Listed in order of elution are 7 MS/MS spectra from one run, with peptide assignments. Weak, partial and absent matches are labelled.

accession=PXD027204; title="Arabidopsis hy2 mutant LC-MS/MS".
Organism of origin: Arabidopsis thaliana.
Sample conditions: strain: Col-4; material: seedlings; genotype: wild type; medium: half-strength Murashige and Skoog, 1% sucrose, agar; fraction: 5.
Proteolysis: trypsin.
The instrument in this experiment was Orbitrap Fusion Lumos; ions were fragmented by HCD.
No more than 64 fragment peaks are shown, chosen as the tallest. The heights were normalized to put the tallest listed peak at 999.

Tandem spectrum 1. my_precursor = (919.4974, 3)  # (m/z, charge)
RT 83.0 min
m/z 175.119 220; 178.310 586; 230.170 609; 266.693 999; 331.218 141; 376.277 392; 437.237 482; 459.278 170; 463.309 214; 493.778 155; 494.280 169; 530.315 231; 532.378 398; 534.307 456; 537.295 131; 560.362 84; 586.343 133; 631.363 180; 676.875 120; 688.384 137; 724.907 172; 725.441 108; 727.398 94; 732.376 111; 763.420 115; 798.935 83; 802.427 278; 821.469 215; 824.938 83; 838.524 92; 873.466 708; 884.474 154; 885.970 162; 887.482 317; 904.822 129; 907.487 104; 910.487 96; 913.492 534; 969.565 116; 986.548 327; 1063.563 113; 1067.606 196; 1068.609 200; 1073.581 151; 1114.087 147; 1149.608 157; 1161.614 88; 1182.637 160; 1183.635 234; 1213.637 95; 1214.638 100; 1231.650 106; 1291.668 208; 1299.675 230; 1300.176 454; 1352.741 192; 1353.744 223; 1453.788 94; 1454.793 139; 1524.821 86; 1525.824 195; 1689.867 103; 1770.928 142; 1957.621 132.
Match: [TMT6plex]-TQATGNAISSAATGLDFVSSDK[TMT6plex]R as its M+1 isotope
Assignment confidence: 99%
Lower-ranked matches: none
Intensity explained: 57% | Residues the ladder does not order: S10-A11, G14-L15, F17-V18, S19-D21
Peak identities:
m/z 175.119 220 (y1); 178.310 586 (?); 230.170 609 (intact tag); 266.693 999 (y2++); 331.218 141 (b1); 376.277 392 (?); 437.237 482 (?); 459.278 170 (b2); 463.309 214 (?); 493.778 155 (?); 494.280 169 (?); 530.315 231 (b3); 532.378 398 (y2); 534.307 456 (y7++); 537.295 131 (?); 560.362 84 (?); 586.343 133 (?); 631.363 180 (b4); 676.875 120 (y10++); 688.384 137 (b5); 724.907 172 (?); 725.441 108 (?); 727.398 94 (y11++); 732.376 111 (?); 763.420 115 (?); 798.935 83 (?); 802.427 278 (b6); 821.469 215 (y5); 824.938 83 (?); 838.524 92 (?); 873.466 708 (b7); 884.474 154 (?); 885.970 162 (?); 887.482 317 (?); 904.822 129 (?); 907.487 104 (?); 910.487 96 (?); 913.492 534 (parent-NH3+++); 969.565 116 (?); 986.548 327 (b8); 1063.563 113 (?); 1067.606 196 (y7); 1068.609 200 (y7 iso1); 1073.581 151 (b9); 1114.087 147 (?); 1149.608 157 (?); 1161.614 88 (?); 1182.637 160 (y8); 1183.635 234 (y8 iso1); 1213.637 95 (b11-H2O); 1214.638 100 (b11-H2O iso1); 1231.650 106 (b11); 1291.668 208 (?); 1299.675 230 (?); 1300.176 454 (?); 1352.741 192 (y10); 1353.744 223 (y10 iso1); 1453.788 94 (y11); 1454.793 139 (y11 iso1); 1524.821 86 (y12); 1525.824 195 (y12 iso1); 1689.867 103 (?); 1770.928 142 (?); 1957.621 132 (?).

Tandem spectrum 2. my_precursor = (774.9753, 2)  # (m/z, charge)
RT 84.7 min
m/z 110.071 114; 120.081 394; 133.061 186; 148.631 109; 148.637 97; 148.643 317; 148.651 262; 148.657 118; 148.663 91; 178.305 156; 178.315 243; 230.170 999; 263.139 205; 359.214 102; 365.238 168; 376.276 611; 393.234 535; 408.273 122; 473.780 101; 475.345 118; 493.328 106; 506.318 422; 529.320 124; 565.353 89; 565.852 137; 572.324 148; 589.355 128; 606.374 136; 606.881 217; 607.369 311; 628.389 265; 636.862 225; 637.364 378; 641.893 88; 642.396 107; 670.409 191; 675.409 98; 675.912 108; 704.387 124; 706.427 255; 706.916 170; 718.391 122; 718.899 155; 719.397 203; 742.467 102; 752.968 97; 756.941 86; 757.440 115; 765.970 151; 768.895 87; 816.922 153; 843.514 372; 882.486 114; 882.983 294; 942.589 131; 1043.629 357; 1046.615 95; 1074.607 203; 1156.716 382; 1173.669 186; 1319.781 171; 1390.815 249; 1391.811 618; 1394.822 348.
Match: [TMT6plex]-YLTVTD[Dehydrated]GLVK[TMT6plex]
Assignment confidence: 80%
Lower-ranked matches: [TMT6plex]-YLTVT[Dehydrated]DGLVK[TMT6plex], probability 5%
Peak identities (first sequence):
m/z 110.071 114 (?); 120.081 394 (?); 133.061 186 (?); 148.631 109 (?); 148.637 97 (?); 148.643 317 (?); 148.651 262 (?); 148.657 118 (?); 148.663 91 (?); 178.305 156 (?); 178.315 243 (?); 230.170 999 (intact tag); 263.139 205 (?); 359.214 102 (?); 365.238 168 (a1); 376.276 611 (y1); 393.234 535 (b1); 408.273 122 (?); 473.780 101 (?); 475.345 118 (y2); 493.328 106 (?); 506.318 422 (b2); 529.320 124 (?); 565.353 89 (?); 565.852 137 (?); 572.324 148 (?); 589.355 128 (b3-H2O); 606.374 136 (?); 606.881 217 (?); 607.369 311 (b3); 628.389 265 (?); 636.862 225 (?); 637.364 378 (?); 641.893 88 (?); 642.396 107 (?); 670.409 191 (?); 675.409 98 (?); 675.912 108 (?); 704.387 124 (?); 706.427 255 (?); 706.916 170 (?); 718.391 122 (?); 718.899 155 (?); 719.397 203 (?); 742.467 102 (y5); 752.968 97 (?); 756.941 86 (?); 757.440 115 (?); 765.970 151 (parent-H2O++); 768.895 87 (?); 816.922 153 (?); 843.514 372 (y6); 882.486 114 (?); 882.983 294 (?); 942.589 131 (y7); 1043.629 357 (y8); 1046.615 95 (a8); 1074.607 203 (b8); 1156.716 382 (y9); 1173.669 186 (b9); 1319.781 171 (?); 1390.815 249 (?); 1391.811 618 (?); 1394.822 348 (?).

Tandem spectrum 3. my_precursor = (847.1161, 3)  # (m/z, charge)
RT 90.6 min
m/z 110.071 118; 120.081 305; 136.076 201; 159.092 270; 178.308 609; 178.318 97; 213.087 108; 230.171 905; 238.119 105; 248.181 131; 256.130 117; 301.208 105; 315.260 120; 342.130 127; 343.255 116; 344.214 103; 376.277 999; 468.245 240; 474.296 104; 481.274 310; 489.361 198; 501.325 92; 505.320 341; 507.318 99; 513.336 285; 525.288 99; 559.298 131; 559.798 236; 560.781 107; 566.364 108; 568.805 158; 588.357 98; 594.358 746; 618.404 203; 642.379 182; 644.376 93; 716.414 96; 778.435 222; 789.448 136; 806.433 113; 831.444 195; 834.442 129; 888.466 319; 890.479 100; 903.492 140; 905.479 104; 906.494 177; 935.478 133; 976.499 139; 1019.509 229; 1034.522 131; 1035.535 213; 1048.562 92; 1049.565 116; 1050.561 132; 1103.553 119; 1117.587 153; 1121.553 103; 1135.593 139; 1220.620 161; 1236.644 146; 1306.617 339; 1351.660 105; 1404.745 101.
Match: [TMT6plex]-NHLPDELSPASLEQC[Carbamidomethyl]LEK[TMT6plex] as its M+1 isotope
Assignment confidence: 99%
Lower-ranked matches: none
Intensity explained: 51% | Residues the ladder does not order: P4-D5, P9-L12
Peak identities:
m/z 110.071 118 (immonium H); 120.081 305 (?); 136.076 201 (?); 159.092 270 (?); 178.308 609 (?); 178.318 97 (?); 213.087 108 (int. PD); 230.171 905 (intact tag); 238.119 105 (int. SPA-H2O); 248.181 131 (?); 256.130 117 (int. SPA); 301.208 105 (?); 315.260 120 (?); 342.130 127 (int. PDE); 343.255 116 (?); 344.214 103 (b1); 376.277 999 (y1); 468.245 240 (b6++); 474.296 104 (?); 481.274 310 (b2); 489.361 198 (?); 501.325 92 (?); 505.320 341 (y2); 507.318 99 (?); 513.336 285 (?); 525.288 99 (?); 559.298 131 (b8-H2O++); 559.798 236 (b8-H2O++ iso1); 560.781 107 (?); 566.364 108 (a3); 568.805 158 (?); 588.357 98 (?); 594.358 746 (b3); 618.404 203 (y3); 642.379 182 (?); 644.376 93 (?); 716.414 96 (?); 778.435 222 (y4); 789.448 136 (?); 806.433 113 (b5); 831.444 195 (?); 834.442 129 (?); 888.466 319 (?); 890.479 100 (?); 903.492 140 (?); 905.479 104 (?); 906.494 177 (y5); 935.478 133 (b6); 976.499 139 (?); 1019.509 229 (?); 1034.522 131 (?); 1035.535 213 (y6); 1048.562 92 (b7); 1049.565 116 (b7 iso1); 1050.561 132 (b7 iso2); 1103.553 119 (?); 1117.587 153 (b8-H2O); 1121.553 103 (?); 1135.593 139 (b8); 1220.620 161 (?); 1236.644 146 (?); 1306.617 339 (?); 1351.660 105 (?); 1404.745 101 (?).

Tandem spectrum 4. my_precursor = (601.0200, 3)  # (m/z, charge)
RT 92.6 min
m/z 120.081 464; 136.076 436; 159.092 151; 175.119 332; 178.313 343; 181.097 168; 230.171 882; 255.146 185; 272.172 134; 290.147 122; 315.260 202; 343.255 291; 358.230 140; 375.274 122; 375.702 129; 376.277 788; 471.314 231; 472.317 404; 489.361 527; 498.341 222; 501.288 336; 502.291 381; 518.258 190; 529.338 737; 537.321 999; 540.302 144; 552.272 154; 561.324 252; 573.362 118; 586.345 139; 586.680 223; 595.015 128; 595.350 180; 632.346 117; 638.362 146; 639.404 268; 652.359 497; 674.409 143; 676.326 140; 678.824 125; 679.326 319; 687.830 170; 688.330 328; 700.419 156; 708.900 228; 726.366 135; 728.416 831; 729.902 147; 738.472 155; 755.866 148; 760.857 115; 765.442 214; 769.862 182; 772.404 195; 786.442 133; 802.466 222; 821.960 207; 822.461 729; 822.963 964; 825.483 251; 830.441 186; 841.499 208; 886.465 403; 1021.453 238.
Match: no peptide assigned

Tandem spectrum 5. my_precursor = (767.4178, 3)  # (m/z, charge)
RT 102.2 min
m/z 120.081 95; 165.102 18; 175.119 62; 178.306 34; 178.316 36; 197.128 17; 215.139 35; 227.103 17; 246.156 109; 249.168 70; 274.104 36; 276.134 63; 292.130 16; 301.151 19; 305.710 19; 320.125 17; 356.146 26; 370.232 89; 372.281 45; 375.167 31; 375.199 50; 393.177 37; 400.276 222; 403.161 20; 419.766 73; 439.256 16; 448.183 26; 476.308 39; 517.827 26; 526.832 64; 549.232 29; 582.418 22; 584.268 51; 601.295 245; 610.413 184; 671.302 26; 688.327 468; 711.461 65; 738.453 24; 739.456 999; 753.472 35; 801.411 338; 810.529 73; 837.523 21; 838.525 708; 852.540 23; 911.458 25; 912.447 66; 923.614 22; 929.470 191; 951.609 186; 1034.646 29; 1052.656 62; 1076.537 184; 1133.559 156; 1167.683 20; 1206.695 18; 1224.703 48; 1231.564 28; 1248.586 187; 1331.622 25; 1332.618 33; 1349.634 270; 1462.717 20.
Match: [TMT6plex]-GLPLEVITN[Deamidated]GFQISPEEAR
Assignment confidence: 99%
Lower-ranked matches: none
Intensity explained: 89% | Residues the ladder does not order: G1-L2, P3-L4, P15-E16
Peak identities:
m/z 120.081 95 (immonium F); 165.102 18 (?); 175.119 62 (y1); 178.306 34 (?); 178.316 36 (?); 197.128 17 (int. IT-H2O); 215.139 35 (int. IT); 227.103 17 (int. PE); 246.156 109 (y2); 249.168 70 (?); 274.104 36 (int. TN[Deamidated]G); 276.134 63 (int. FQ); 292.130 16 (?); 301.151 19 (y5++); 305.710 19 (?); 320.125 17 (int. N[Deamidated]GF); 356.146 26 (int. PEE); 370.232 89 (?); 372.281 45 (a2); 375.167 31 (?); 375.199 50 (y3); 393.177 37 (?); 400.276 222 (b2); 403.161 20 (?); 419.766 73 (?); 439.256 16 (int. PLEV); 448.183 26 (int. N[Deamidated]GFQ); 476.308 39 (?); 517.827 26 (?); 526.832 64 (?); 549.232 29 (?); 582.418 22 (a4); 584.268 51 (y5-NH3); 601.295 245 (y5); 610.413 184 (b4); 671.302 26 (y6-NH3); 688.327 468 (y6); 711.461 65 (a5); 738.453 24 (?); 739.456 999 (b5); 753.472 35 (?); 801.411 338 (y7); 810.529 73 (a6); 837.523 21 (?); 838.525 708 (b6); 852.540 23 (?); 911.458 25 (y8-H2O); 912.447 66 (y8-NH3); 923.614 22 (a7); 929.470 191 (y8); 951.609 186 (b7); 1034.646 29 (b8-H2O); 1052.656 62 (b8); 1076.537 184 (y9); 1133.559 156 (y10); 1167.683 20 (b9); 1206.695 18 (b10-H2O); 1224.703 48 (b10); 1231.564 28 (y11-NH3); 1248.586 187 (y11); 1331.622 25 (y12-H2O); 1332.618 33 (y12-NH3); 1349.634 270 (y12); 1462.717 20 (y13).

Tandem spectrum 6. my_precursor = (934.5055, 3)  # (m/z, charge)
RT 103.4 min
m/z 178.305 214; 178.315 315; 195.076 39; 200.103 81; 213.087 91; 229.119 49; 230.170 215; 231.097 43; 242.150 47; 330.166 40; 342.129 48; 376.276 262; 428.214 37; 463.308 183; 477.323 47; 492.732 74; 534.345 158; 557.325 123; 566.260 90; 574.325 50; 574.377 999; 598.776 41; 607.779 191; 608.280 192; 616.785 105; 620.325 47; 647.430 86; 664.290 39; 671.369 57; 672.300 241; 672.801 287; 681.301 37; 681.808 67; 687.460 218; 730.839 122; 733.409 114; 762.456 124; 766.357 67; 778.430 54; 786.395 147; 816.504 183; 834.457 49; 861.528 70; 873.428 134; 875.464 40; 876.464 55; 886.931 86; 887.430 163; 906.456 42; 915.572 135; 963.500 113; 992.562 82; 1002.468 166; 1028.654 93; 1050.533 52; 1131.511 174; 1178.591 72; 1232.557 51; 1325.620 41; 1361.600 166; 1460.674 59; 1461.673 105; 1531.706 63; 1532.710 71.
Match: [TMT6plex]-NNVNDSEETEVAQLLVELPTK[TMT6plex] as its M+1 isotope
Assignment confidence: 99%
Lower-ranked matches: none
Intensity explained: 46% | Residues the ladder does not order: N1-V3, Q13-L14
Peak identities:
m/z 178.305 214 (?); 178.315 315 (?); 195.076 39 (?); 200.103 81 (?); 213.087 91 (?); 229.119 49 (?); 230.170 215 (intact tag); 231.097 43 (?); 242.150 47 (?); 330.166 40 (int. TEV); 342.129 48 (?); 376.276 262 (y1); 428.214 37 (int. EVAQ); 463.308 183 (?); 477.323 47 (y2); 492.732 74 (?); 534.345 158 (?); 557.325 123 (b3); 566.260 90 (?); 574.325 50 (?); 574.377 999 (y3); 598.776 41 (?); 607.779 191 (?); 608.280 192 (?); 616.785 105 (?); 620.325 47 (?); 647.430 86 (?); 664.290 39 (?); 671.369 57 (b4); 672.300 241 (?); 672.801 287 (?); 681.301 37 (?); 681.808 67 (?); 687.460 218 (y4); 730.839 122 (?); 733.409 114 (?); 762.456 124 (?); 766.357 67 (?); 778.430 54 (?); 786.395 147 (b5); 816.504 183 (y5); 834.457 49 (?); 861.528 70 (?); 873.428 134 (b6); 875.464 40 (?); 876.464 55 (?); 886.931 86 (?); 887.430 163 (?); 906.456 42 (?); 915.572 135 (y6); 963.500 113 (?); 992.562 82 (?); 1002.468 166 (b7); 1028.654 93 (y7); 1050.533 52 (?); 1131.511 174 (b8); 1178.591 72 (?); 1232.557 51 (b9); 1325.620 41 (?); 1361.600 166 (b10); 1460.674 59 (b11); 1461.673 105 (b11 iso1); 1531.706 63 (b12); 1532.710 71 (b12 iso1).

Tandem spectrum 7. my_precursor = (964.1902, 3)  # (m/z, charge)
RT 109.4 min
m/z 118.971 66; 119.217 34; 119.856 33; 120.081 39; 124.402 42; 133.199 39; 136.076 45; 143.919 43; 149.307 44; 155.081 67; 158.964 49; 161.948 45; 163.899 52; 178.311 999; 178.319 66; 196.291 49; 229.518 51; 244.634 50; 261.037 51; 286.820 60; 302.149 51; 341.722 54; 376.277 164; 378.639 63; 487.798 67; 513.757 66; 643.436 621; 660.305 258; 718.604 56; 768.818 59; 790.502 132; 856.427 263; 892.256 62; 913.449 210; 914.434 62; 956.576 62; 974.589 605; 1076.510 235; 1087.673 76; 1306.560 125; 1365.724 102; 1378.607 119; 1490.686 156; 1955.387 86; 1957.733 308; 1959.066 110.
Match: [TMT6plex]-EDGEPVGYN[Deamidated]DALITVLPSFPGIK[TMT6plex]
Assignment confidence: 90%
Lower-ranked matches: none
Intensity explained: 52% | Residues the ladder does not order: E1-E4, P5-V6, N9-D10, A11-L12, I13-V15, P17-S18, P20-I22
Peak identities:
m/z 118.971 66 (?); 119.217 34 (?); 119.856 33 (?); 120.081 39 (immonium F); 124.402 42 (?); 133.199 39 (?); 136.076 45 (immonium Y); 143.919 43 (?); 149.307 44 (?); 155.081 67 (int. PG); 158.964 49 (?); 161.948 45 (?); 163.899 52 (?); 178.311 999 (?); 178.319 66 (?); 196.291 49 (?); 229.518 51 (?); 244.634 50 (?); 261.037 51 (?); 286.820 60 (?); 302.149 51 (int. FPG); 341.722 54 (?); 376.277 164 (y1); 378.639 63 (?); 487.798 67 (y7++); 513.757 66 (?); 643.436 621 (y4); 660.305 258 (b4); 718.604 56 (?); 768.818 59 (?); 790.502 132 (y5); 856.427 263 (b6); 892.256 62 (?); 913.449 210 (b7); 914.434 62 (?); 956.576 62 (y7-H2O); 974.589 605 (y7); 1076.510 235 (b8); 1087.673 76 (y8); 1306.560 125 (b10); 1365.724 102 (?); 1378.607 119 (?); 1490.686 156 (b12); 1955.387 86 (?); 1957.733 308 (?); 1959.066 110 (?).